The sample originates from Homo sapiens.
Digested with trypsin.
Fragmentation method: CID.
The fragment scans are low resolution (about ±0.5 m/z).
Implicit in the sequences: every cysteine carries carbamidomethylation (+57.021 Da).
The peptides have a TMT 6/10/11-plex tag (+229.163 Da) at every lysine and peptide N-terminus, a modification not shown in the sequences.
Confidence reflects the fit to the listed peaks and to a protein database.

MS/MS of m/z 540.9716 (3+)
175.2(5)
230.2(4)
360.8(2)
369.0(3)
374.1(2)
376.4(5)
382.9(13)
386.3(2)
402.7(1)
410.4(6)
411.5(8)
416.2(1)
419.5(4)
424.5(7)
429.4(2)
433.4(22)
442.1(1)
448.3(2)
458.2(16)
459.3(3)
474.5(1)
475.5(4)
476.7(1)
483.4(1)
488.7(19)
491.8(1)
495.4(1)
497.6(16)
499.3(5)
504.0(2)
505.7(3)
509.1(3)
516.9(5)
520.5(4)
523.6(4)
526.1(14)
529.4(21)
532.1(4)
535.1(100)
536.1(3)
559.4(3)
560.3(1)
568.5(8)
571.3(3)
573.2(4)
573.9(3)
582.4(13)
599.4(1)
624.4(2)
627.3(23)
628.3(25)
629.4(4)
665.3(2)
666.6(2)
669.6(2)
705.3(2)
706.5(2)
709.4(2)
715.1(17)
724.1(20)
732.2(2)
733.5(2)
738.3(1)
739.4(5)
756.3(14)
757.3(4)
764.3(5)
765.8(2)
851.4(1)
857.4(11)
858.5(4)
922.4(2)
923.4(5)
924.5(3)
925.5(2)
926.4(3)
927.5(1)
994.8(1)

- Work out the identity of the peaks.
  458.2 y4; 571.3 y5 +L; 628.3 y6 +G; 756.3 y7 +Q; 857.4 y8 +T; 386.3 b2 +GV; 499.3 b3 +L; 627.3 b4 +Q; 764.3 b5 +H; 382.9 b5^2+; 433.4 b6^2+ +T; 526.1 b8^2+ +QG; 582.4 b9^2+ +L; 724.1 b12^2+ +PAD; 715.1 b12-H2O^2+; 497.6 y9^2+ or b7^2+; 535.1 p-H2O^3+; 459.3 y4 isotope; 629.4 y6 isotope; 757.3 y7 isotope; 858.5 y8 isotope

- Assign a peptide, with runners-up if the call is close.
    GVLQHTQGLPADR (prob. 99%)

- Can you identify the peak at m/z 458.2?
  Ion: y4. m/z: 458.2. Corresponds to the last 4 residues (PADR), charge 1+.

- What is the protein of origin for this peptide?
  Thyroid receptor-interacting protein 6 (TRIP6, Q15654), residues 73 to 85.

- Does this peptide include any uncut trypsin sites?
  None.

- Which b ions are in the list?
  b2, b3, b4, b5, b6, b8, b9 and b12.